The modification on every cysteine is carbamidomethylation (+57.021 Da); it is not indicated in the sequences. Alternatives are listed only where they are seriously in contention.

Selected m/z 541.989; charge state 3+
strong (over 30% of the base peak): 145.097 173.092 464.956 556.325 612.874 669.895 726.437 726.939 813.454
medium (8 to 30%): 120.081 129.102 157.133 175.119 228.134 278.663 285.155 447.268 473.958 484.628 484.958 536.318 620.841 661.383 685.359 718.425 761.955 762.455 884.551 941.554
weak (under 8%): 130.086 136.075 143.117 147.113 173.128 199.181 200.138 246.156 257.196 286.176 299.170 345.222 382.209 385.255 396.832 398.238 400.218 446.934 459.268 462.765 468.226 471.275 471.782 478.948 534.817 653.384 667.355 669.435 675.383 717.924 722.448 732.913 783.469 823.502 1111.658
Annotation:
y1 +R: 175.119
y2 +A: 246.156
y3 +V: 345.222
y4 +N: 459.268
y5 +P: 556.325
y5 2+: 278.663
y6 +E: 685.359
y7 +K: 813.454
y8 +K: 941.554
y8 2+: 471.275
y10 +GL: 1111.658
y11 2+ +L: 612.874
y12 2+ +N: 669.895
y12 3+: 446.934
y13 2+ +I: 726.437
y13 3+: 484.628
y14 2+ +A: 761.955
b2 +TA: 173.092
b3 +I: 286.176
b4 +N: 400.218
y6-H2O: 667.355
y8-NH3 2+: 462.765
y12-NH3 2+: 661.383
y13-NH3 2+: 717.924
b4-H2O: 382.209
a2: 145.097
precursor-NH3 3+: 536.318
IN-CO internal: 200.138
IN internal: 228.134
KK internal: 257.196
NLG internal: 285.155
AIN internal: 299.170
INLG internal: 398.238
y8 2+ iso1: 471.782
y13 3+ iso1: 484.958
y13 2+ iso1: 726.939
y14 2+ iso1: 762.455
First choice: TAINLGLKKEPNVAR
Probability: 99%
Formula: C71H126N22O21; Backbone bonds with an ion: 13 of 14; Species: Homo sapiens

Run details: Species: Homo sapiens. The fragments were produced by HCD.